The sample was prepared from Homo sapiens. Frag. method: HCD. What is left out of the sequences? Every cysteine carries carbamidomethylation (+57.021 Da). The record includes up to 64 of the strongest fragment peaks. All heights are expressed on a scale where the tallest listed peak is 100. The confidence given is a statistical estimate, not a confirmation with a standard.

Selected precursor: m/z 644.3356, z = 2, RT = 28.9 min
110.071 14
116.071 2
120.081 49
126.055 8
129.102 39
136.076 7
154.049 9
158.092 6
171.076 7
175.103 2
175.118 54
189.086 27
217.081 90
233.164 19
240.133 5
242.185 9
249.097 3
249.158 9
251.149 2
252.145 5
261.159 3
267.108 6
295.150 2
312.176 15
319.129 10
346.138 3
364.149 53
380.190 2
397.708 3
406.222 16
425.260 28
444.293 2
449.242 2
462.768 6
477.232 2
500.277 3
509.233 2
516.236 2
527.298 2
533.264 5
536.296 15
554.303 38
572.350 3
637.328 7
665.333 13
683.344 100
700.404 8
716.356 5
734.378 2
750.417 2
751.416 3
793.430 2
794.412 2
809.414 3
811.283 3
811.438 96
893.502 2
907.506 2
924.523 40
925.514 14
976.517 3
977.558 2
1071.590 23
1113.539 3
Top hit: SEFLKEELHR, probability 0.99
Modified residues: none
Calculated monoisotopic mass: 1286.6619 Da
Precursor error: -4.1 ppm
Backbone bonds with an ion: 8 of 9
Protein match: Guanine nucleotide exchange factor for Rab-3A (RAB3IL1, Q8TBN0)
Protein's organism: Homo sapiens
Order not fixed by the main ion series: S1-E2
Annotation:
110.071 14 Imm-H
116.071 2 ?
120.081 49 Imm-F
126.055 8 ?
129.102 39 ?
136.076 7 ?
154.049 9 ?
158.092 6 y1-NH3+
171.076 7 ?
175.103 2 ?
175.118 54 y1+
189.086 27 a2+
217.081 90 b2+
233.164 19 internal-FL-CO
240.133 5 ?
242.185 9 internal-LK
249.097 3 ?
249.158 9 ?
251.149 2 internal-LH
252.145 5 ?
261.159 3 internal-FL
267.108 6 ?
295.150 2 y2-NH3+
312.176 15 y2+
319.129 10 ?
346.138 3 b3-H2O+
364.149 53 b3+
380.190 2 internal-ELH
397.708 3 y6-NH3++
406.222 16 y6++
425.260 28 y3+
444.293 2 ?
449.242 2 ?
462.768 6 y7++
477.232 2 b4+
500.277 3 ?
509.233 2 internal-EELH
516.236 2 ?
527.298 2 y8-H2O++
533.264 5 ?
536.296 15 y8++
554.303 38 y4+
572.350 3 ?
637.328 7 ?
665.333 13 y5-H2O+
683.344 100 y5+
700.404 8 ?
716.356 5 b6-H2O+
734.378 2 ?
750.417 2 ?
751.416 3 ?
793.430 2 y6-H2O+
794.412 2 y6-NH3+
809.414 3 ?
811.283 3 ?
811.438 96 y6+
893.502 2 ?
907.506 2 ?
924.523 40 y7+
925.514 14 ?
976.517 3 ?
977.558 2 ?
1071.590 23 y8+
1113.539 3 ?